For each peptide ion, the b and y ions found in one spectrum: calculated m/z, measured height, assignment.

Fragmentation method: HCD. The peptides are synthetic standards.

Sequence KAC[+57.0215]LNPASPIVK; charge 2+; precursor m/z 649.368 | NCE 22
711.440 <100> "y7"
147.113 <54> "y1"
1052.556 <47> "b10"
1151.624 <46> "b11"
456.318 <42> "y4"
246.181 <41> "y2"
842.419 <40> "b8"
825.483 <38> "y8"
1169.635 <38> "y11"
587.297 <33> "b5"
576.316 <29> "b11(2+)"
473.254 <28> "b4"
1098.598 <25> "y10"
938.567 <18> "y9"
200.139 <16> "b2"
543.350 <15> "y5"
585.321 <13> "y11(2+)"
526.781 <12> "b10(2+)"
360.170 <10> "b3"
549.802 <10> "y10(2+)"
755.387 <10> "b7"

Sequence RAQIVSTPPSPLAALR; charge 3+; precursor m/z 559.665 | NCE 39
824.499 <100> "y8"
640.414 <67> "y6"
469.288 <55> "b4"
461.279 <46> "y9(2+)"
756.436 <42> "b7"
727.446 <35> "y7"
921.552 <33> "y9"
430.277 <29> "y4"
320.711 <28> "y6(2+)"
356.204 <26> "b3"
568.357 <23> "b5"
175.119 <22> "y1"
543.361 <19> "y5"
655.389 <16> "b6"
412.753 <12> "y8(2+)"
359.240 <6> "y3"
364.227 <6> "y7(2+)"
284.682 <5> "b5(2+)"
328.198 <4> "b6(2+)"
288.203 <3> "y2"
1109.631 <3> "y11"
178.606 <2> "b3(2+)"
695.396 <2> "b14(2+)"
1037.574 <2> "b10"
228.146 <1> "b2"

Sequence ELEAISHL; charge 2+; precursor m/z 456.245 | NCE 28
356.193 <100> "y3"
540.314 <80> "y5"
669.357 <69> "y6"
469.277 <52> "y4"
269.161 <41> "y2"
243.134 <19> "b2"
132.102 <11> "y1"
235.142 <7> "y4(2+)"
782.441 <6> "y7"
372.177 <3> "b3"

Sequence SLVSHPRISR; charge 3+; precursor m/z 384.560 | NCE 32
476.278 <100> "y8(2+)"
426.744 <47> "y7(2+)"
201.123 <11> "b2"
314.698 <11> "y5(2+)"
383.228 <9> "y6(2+)"
175.119 <7> "y1"
532.820 <6> "y9(2+)"
628.389 <6> "y5"
777.437 <1> "b7"

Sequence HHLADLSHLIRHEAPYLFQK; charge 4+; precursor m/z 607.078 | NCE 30
630.996 <100> "b16(3+)"
717.713 <92> "b18(3+)"
763.415 <83> "y19(3+)"
757.928 <75> "y12(2+)"
795.440 <75> "y6"
147.113 <67> "y1"
275.125 <67> "b2"
668.690 <67> "b17(3+)"
544.290 <58> "b14(3+)"
574.273 <58> "b5"
815.932 <58> "b14(2+)"
551.307 <50> "y13(3+)"
618.012 <50> "y15(3+)"
701.385 <50> "y11(2+)"
398.224 <33> "y6(2+)"
456.228 <33> "b8(2+)"
826.457 <33> "y13(2+)"
520.611 <25> "b13(3+)"
774.389 <25> "b7"
780.413 <25> "b13(2+)"
869.973 <25> "y14(2+)"
945.990 <25> "b16(2+)"
1002.532 <25> "b17(2+)"
275.171 <17> "y2"
422.240 <17> "y3"
512.770 <17> "b9(2+)"
576.641 <17> "b15(3+)"
580.318 <17> "y14(3+)"
644.844 <17> "y10(2+)"
680.034 <17> "y17(3+)"
715.892 <17> "b12(2+)"
1019.547 <17> "y17(2+)"

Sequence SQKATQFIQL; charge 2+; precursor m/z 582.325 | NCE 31
791.405 <100> "b7"
260.160 <72> "y2"
904.489 <61> "b8"
644.336 <37> "b6"
396.206 <33> "b7(2+)"
216.098 <26> "b2"
516.278 <13> "b5"
948.551 <13> "y8"
132.102 <12> "y1"
415.230 <12> "b4"
322.672 <11> "b6(2+)"
452.748 <11> "b8(2+)"
373.245 <9> "y3"
344.193 <8> "b3"
1032.547 <6> "b9"